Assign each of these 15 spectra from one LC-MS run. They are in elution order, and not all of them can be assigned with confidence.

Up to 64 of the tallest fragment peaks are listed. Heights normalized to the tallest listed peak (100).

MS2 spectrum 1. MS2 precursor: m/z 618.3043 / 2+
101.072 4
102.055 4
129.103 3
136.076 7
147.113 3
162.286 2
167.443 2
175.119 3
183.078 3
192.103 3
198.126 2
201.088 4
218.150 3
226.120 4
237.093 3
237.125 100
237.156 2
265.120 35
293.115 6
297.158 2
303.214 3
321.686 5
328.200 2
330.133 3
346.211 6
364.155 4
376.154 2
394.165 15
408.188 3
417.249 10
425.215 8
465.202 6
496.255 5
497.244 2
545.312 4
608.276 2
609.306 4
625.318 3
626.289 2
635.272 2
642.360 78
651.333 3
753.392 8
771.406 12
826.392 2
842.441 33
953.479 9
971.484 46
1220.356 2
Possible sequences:
* TYEAEPQAQAK: 99%
Assigned peaks:
mz,ion
237.13,a2+
642.36,y6+
971.48,y9+
265.12,b2+
842.44,y8+
394.17,b3+
771.41,y7+
417.25,y4+
953.48,y9-H2O+
425.22,int(PQAQ)
753.39,y7-H2O+
136.08,Y immonium
293.12,int(YE)
346.21,y3+
465.20,b4+
496.26,int(PQAQA)
321.69,y6++
101.07,Q immonium
201.09,int(EA)
226.12,int(PQ)
102.06,E immonium
609.31,parent-H2O++
364.16,int(YEA)
545.31,y5+
183.08,int(EA-H2O)
129.10,y1-H2O+
147.11,y1+
330.13,int(EAE)
218.15,y2+
376.15,b3-H2O+
328.20,y3-H2O+
297.16,int(PQA)
198.13,int(PQ-CO)

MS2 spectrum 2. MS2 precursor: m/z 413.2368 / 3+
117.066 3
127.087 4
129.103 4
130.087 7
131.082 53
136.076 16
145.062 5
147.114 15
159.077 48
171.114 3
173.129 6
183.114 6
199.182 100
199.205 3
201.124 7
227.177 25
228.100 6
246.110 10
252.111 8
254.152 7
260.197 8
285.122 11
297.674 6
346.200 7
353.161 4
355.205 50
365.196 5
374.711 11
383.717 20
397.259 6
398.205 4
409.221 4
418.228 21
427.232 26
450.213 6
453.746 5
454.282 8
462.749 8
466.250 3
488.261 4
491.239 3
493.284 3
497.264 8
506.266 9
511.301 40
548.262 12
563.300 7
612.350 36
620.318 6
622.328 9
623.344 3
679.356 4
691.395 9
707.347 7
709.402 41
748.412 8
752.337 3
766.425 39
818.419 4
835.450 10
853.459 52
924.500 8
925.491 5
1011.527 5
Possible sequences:
* LLSASGPTGGHIK: 99%
Assigned peaks:
mz,ion
199.18,a2+
131.08,int(SA-CO)
853.46,y9+
355.21,y7++
159.08,int(SA)
709.40,y7+
511.30,y5+
766.43,y8+
612.35,y6+
427.23,y9++
227.18,b2+
418.23,y9-H2O++
383.72,y8++
147.11,y1+
374.71,y8-H2O++
246.11,int(SAS)
835.45,y9-H2O+
506.27,y11++
691.40,y7-H2O+
497.26,y11-H2O++
260.20,y2+
462.75,y10++
924.50,y10+
454.28,y4+
748.41,y8-H2O+
252.11,int(GGH)
346.20,y7-H2O++
130.09,y1-NH3+
563.30,int(PTGGHI)
201.12,int(LS)
450.21,int(PTGGH)
228.10,int(SAS-H2O)
183.11,int(LS-H2O)
397.26,y3+
297.67,y6-H2O++
173.13,int(LS-CO)
1011.53,y11+
453.75,y10-H2O++
145.06,int(SG)
365.20,int(GGHI)
129.10,y1-H2O+
353.16,int(TGGH)
117.07,int(SG-CO)

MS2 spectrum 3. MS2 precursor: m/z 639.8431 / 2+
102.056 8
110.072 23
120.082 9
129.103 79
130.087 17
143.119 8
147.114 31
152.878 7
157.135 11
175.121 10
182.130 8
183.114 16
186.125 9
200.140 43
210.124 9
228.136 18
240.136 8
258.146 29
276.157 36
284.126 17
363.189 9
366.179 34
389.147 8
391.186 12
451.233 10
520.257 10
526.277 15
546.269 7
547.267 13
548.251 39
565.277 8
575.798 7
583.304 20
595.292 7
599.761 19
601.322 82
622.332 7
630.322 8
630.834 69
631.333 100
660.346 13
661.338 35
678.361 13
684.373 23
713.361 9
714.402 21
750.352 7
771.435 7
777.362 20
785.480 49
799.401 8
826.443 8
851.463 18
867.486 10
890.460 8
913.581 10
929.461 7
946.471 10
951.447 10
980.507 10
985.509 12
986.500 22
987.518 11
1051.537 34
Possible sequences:
* QVAEHLPLDEK: 99%
Assigned peaks:
mz,ion
631.33,parent-NH3++
601.32,y5+
129.10,y1-H2O+
630.83,parent-H2O++
200.14,a2+
548.25,b5-NH3+
276.16,y2+
661.34,b6-NH3+
1051.54,y9+
147.11,y1+
258.15,y2-H2O+
110.07,H immonium
986.50,b9-NH3+
714.40,y6+
583.30,y5-H2O+
228.14,b2+
851.46,y7+
130.09,y1-NH3+
526.28,y9++
678.36,b6+
547.27,b5-H2O+
660.35,b6-H2O+
985.51,b9-H2O+
391.19,y3+
980.51,y8+
451.23,int(AEHL)
210.12,b2-H2O+
102.06,E immonium
565.28,b5+

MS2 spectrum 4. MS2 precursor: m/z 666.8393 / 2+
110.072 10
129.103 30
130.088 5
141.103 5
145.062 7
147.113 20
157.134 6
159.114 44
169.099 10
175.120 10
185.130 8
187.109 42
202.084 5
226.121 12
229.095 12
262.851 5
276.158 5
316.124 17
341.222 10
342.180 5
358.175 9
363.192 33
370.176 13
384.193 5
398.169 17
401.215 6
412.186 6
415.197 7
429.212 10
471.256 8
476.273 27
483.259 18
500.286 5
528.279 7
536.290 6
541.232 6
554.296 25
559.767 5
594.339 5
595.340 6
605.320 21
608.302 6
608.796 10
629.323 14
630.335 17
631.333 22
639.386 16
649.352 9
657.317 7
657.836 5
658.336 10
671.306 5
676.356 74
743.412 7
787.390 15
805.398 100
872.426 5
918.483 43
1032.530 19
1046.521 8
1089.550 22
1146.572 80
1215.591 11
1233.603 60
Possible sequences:
* VSGGNLEAEISEK: 99%
Assigned peaks:
mz,ion
805.40,y7+
1146.57,y11+
676.36,y6+
1233.60,y12+
159.11,a2+
918.48,y8+
187.11,b2+
363.19,y3+
129.10,y1-H2O+
476.27,y4+
1089.55,y10+
605.32,y5+
147.11,y1+
1032.53,y9+
398.17,b5-NH3+
787.39,y7-H2O+
226.12,b3-H2O+
229.10,int(GGN)
1215.59,y12-H2O+
658.34,y6-H2O+
169.10,b2-H2O+
608.80,y12-NH3++
415.20,b5+
657.32,b7+
145.06,int(SG)
528.28,b6+
608.30,y12-H2O++
657.84,parent-H2O++
342.18,int(GGNL)
202.08,int(SGG)
130.09,y1-NH3+
276.16,y2+
500.29,a6+

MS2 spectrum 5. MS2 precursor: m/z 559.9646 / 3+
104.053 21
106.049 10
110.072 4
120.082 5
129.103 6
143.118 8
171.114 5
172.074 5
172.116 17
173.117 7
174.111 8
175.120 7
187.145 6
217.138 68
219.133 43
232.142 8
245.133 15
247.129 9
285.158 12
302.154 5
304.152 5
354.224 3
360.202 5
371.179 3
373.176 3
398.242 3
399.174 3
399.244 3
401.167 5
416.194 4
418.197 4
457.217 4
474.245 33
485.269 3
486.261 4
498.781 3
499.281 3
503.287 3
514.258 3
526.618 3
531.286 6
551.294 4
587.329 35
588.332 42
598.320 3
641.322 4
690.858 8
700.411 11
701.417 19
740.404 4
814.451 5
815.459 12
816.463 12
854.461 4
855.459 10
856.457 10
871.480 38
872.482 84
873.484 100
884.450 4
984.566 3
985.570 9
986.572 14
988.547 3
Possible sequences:
* TPVVALTAHAFEEHR: 60%
Assigned peaks:
mz,ion
872.48,b9-H2O+
690.86,y12++
175.12,y1+
171.11,a2+
120.08,F immonium
641.32,y11++
110.07,H immonium

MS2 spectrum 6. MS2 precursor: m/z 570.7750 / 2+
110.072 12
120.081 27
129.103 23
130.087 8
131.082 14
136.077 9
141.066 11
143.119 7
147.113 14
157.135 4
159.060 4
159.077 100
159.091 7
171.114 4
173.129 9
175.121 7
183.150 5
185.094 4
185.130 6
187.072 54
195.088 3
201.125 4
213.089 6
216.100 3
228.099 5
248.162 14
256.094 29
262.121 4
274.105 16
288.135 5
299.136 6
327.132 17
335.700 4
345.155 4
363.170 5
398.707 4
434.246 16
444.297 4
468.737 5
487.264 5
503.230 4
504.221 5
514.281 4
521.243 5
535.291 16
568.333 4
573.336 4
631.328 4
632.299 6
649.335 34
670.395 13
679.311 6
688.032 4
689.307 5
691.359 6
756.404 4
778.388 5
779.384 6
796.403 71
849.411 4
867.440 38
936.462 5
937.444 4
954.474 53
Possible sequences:
* DASAFNTWTK: 99%
Assigned peaks:
mz,ion
159.08,a2+
796.40,y6+
187.07,b2+
954.47,y8+
867.44,y7+
649.34,y5+
256.09,b3-H2O+
120.08,F immonium
129.10,y1-H2O+
327.13,b4-H2O+
434.25,y3+
535.29,y4+
274.11,b3+
248.16,y2+
147.11,y1+
130.09,y1-NH3+
159.09,W immonium
779.38,y6-NH3+
778.39,y6-H2O+
288.14,int(TW)
363.17,int(FNT)
936.46,y8-H2O+
468.74,y8-H2O++
398.71,y6++
937.44,y8-NH3+
503.23,int(NTWT)
631.33,y5-H2O+
345.16,int(FNT-H2O)
262.12,int(FN)
216.10,int(NT)

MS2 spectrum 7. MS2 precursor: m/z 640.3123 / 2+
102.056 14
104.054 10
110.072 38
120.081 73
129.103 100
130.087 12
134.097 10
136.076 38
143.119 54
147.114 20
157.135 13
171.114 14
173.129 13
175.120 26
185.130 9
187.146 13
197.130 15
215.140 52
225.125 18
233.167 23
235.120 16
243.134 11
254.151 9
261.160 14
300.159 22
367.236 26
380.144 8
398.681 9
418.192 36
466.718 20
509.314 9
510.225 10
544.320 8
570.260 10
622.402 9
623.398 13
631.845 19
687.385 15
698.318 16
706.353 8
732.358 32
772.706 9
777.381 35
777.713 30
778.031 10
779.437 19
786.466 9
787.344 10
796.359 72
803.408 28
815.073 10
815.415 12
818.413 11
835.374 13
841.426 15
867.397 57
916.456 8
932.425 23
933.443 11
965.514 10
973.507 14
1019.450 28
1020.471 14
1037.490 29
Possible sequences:
* ELGIAPEM(+15.99)FEK: 90%
Assigned peaks:
mz,ion
129.10,y1-H2O+
120.08,F immonium
796.36,y6+
867.40,y7+
215.14,a2+
732.36,y6-CH4SO+
1037.49,y9+
300.16,b3+
147.11,y1+
225.13,b2-H2O+
1020.47,y9-NH3+
102.06,a1+
973.51,y9-CH4SO+
130.09,y1-NH3+
243.13,b2+
570.26,y4+
104.05,M immonium
398.68,y6++

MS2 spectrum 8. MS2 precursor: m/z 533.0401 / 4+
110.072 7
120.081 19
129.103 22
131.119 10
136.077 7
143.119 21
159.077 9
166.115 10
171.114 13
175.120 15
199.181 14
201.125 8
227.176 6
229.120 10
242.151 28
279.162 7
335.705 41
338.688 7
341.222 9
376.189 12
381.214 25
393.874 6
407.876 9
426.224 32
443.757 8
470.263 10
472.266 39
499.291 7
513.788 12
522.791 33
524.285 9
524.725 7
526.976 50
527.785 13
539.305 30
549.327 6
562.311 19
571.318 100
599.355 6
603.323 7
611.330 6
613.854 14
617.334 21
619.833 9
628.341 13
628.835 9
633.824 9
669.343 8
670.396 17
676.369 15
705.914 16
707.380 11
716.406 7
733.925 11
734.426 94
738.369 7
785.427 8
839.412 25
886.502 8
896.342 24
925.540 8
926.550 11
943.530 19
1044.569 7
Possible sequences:
* IQVEFVSANPTGPLHIGHGR: 99%
Assigned peaks:
mz,ion
571.32,y11++
472.27,y9++
522.79,y10++
426.22,y4+
539.31,y5+
242.15,b2+
381.21,y11+++
617.33,b5+
143.12,int(IG-CO)
562.31,y11-H2O++
120.08,F immonium
943.53,y9+
676.37,y6+
175.12,y1+
628.34,y12++
171.11,int(IG)
376.19,int(VEF)
513.79,y10-H2O++
707.38,y14++
229.12,int(VE)
470.26,b4+
341.22,b3+
159.08,int(SA)
619.83,y12-NH3++
201.13,int(VE-CO)
785.43,b7-H2O+
886.50,y8+
443.76,y8++
1044.57,y10+
716.41,b6+
338.69,y6++
110.07,H immonium

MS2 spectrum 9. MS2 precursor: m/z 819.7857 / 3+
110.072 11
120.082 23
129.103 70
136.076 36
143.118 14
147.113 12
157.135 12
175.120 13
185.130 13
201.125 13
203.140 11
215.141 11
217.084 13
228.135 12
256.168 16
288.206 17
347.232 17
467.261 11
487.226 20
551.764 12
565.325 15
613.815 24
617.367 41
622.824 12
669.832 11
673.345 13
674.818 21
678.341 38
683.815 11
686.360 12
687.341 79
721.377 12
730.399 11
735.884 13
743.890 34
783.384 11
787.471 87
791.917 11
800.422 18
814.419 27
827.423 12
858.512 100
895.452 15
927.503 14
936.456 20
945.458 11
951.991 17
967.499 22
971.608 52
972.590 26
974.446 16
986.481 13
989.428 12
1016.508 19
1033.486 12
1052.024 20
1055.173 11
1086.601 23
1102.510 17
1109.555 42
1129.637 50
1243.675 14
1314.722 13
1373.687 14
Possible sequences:
* KYVTHTLNEGTEILAGLGNVSLK: 90%
Assigned peaks:
mz,ion
858.51,y9+
787.47,y8+
687.34,b12++
129.10,y1-H2O+
971.61,y10+
617.37,y6+
678.34,b12-H2O++
136.08,Y immonium
743.89,b13++
613.82,b11-H2O++
800.42,b14++
347.23,y3+
1373.69,b12+
228.14,int(GLG)
827.42,b15-NH3++
622.82,b11++
147.11,y1+
215.14,y4-NH3++
791.92,b14-NH3++
110.07,H immonium
730.40,b6+

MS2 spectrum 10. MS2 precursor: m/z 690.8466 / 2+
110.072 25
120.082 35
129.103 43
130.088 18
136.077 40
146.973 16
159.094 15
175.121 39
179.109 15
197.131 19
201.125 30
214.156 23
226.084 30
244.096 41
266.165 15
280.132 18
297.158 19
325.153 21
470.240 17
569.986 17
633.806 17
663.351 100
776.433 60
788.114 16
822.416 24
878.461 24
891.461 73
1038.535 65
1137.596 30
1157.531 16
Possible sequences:
* ENVFDLPVYER: 99%
Assigned peaks:
mz,ion
663.35,y5+
891.46,y7+
1038.54,y8+
776.43,y6+
244.10,b2+
136.08,Y immonium
175.12,y1+
120.08,F immonium
226.08,b2-H2O+
1137.60,y9+
325.15,b3-H2O+
197.13,int(PV)

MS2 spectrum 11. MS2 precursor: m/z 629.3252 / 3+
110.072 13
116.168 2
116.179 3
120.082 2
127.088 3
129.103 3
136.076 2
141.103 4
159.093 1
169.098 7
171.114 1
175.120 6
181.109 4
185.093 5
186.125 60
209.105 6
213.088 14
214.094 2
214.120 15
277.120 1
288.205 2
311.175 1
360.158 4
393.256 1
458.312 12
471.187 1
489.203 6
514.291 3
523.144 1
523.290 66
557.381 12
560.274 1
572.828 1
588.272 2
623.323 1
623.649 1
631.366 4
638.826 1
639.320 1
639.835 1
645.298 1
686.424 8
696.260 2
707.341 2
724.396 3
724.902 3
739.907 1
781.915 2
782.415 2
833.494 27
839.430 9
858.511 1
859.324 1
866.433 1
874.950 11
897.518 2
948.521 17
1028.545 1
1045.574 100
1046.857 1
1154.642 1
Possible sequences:
* HADDADAYLEELLVRR: 90%
Assigned peaks:
mz,ion
110.07,H immonium
874.95,y15++
839.43,y14++
175.12,y1+
209.11,b2+
631.37,y10++
181.11,a2+
724.90,y12++ 13C
724.40,y12++
782.42,y13++ 13C
136.08,Y immonium
781.92,y13++
696.26,b7+
897.52,y7-NH3+
623.65,parent-NH3+++
866.43,y15-NH3++
623.32,parent-H2O+++
393.26,y6++
859.32,b8+
Apparently also in the isolation window: NVPDFEVGLLR [z=2] - b2+ 214.12, y2+ 288.21, b3+ 311.18, y4+ 458.31, y5+ 557.38, y6+ 686.42, y7+ 833.49, y8+ 948.52, y9+ 1045.57

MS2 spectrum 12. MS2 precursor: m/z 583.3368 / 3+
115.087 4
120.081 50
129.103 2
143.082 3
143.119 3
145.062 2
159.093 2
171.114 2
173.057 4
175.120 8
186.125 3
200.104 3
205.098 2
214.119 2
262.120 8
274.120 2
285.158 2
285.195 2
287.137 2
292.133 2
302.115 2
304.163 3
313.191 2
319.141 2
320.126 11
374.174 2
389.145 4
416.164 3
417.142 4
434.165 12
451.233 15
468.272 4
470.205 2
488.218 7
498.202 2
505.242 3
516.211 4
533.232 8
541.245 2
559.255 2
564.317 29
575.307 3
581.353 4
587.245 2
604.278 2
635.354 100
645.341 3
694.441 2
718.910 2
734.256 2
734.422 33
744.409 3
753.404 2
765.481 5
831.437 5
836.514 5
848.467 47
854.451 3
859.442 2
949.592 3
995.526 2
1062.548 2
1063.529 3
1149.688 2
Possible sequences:
* AAGIASQAELAALLGVHR: 99%
Assigned peaks:
mz,ion
175.12,y1+
836.51,y8+
765.48,y7+
468.27,y4+
115.09,a2+
581.35,y5+
200.10,b3+
143.08,b2+
949.59,y9+
694.44,y6+
1149.69,y11+
285.20,a4+
313.19,b4+
Apparently also in the isolation window: DGFNVALFER [z=2] - b2+ 173.06, y2+ 304.16, b3+ 320.13, y3+ 451.23, y4+ 564.32, b6+ 604.28, y5+ 635.35, y6+ 734.42, y7+ 848.47

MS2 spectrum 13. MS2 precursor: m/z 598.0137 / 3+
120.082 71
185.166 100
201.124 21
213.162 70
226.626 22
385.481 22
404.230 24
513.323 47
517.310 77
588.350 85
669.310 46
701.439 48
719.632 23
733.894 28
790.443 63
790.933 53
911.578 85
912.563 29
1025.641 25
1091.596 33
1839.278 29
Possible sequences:
* IVLMATHDPLLALTAGR: 90%
Assigned peaks:
mz,ion
185.17,a2+
911.58,y9+
588.35,y6+
517.31,y5+
213.16,b2+
790.44,y15++
701.44,y7+
1091.60,b10+
733.89,y14++
404.23,y4+

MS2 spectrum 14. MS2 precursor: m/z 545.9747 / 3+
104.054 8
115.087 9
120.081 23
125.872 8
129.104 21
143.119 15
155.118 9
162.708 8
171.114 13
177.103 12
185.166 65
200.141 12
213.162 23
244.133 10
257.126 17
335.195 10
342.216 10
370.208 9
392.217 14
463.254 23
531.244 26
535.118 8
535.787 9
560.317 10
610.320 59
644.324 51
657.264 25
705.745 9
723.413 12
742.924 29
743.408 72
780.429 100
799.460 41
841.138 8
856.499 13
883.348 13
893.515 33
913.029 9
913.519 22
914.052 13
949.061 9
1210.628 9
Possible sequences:
* DKATDIVIGLFAGTSK: 99%
Assigned peaks:
mz,ion
780.43,y8+
185.17,int(IV-CO)
610.32,y6+
644.32,b6+
893.52,y9+
531.24,b5+
463.25,y5+
120.08,F immonium
213.16,int(IV)
129.10,y1-H2O+
143.12,int(IG-CO)
392.22,y4+
171.11,int(IG)
723.41,y7+
200.14,int(KA)
335.20,y3+
244.13,b2+

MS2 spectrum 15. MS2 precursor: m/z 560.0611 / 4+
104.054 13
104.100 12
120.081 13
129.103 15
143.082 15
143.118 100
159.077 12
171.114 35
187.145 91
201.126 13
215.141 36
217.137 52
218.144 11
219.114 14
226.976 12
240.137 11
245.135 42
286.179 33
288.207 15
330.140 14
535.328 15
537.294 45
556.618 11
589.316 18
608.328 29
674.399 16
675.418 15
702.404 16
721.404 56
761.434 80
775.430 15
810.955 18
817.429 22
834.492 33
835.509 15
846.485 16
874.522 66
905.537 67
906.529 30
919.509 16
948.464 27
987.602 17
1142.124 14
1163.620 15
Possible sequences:
* GLSAAFAASVAKAEELLAPHGAR: 90%
Assigned peaks:
mz,ion
143.12,a2+
721.40,y7+
537.29,y5+
171.11,b2+
834.49,y8+
608.33,y6+
919.51,y18++
1163.62,y11+
120.08,F immonium
240.14,b3-H2O+

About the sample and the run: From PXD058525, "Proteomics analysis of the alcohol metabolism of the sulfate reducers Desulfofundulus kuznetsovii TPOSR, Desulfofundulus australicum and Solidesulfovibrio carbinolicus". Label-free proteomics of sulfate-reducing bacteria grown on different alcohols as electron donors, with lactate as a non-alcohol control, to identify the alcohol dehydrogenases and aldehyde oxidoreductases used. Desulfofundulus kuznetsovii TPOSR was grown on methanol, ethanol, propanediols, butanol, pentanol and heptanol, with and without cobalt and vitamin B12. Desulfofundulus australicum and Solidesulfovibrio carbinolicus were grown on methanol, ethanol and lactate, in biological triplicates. The sample: material: cells; genotype: wild type; treatment: electron donor: methanol; dose: 20 mM; medium: sulfate basal medium with cobalt and vitamin B12; time: mid-exponential phase. Proteolysis: trypsin. The spectra come from Orbitrap Exploris 480, and fragmentation was by HCD.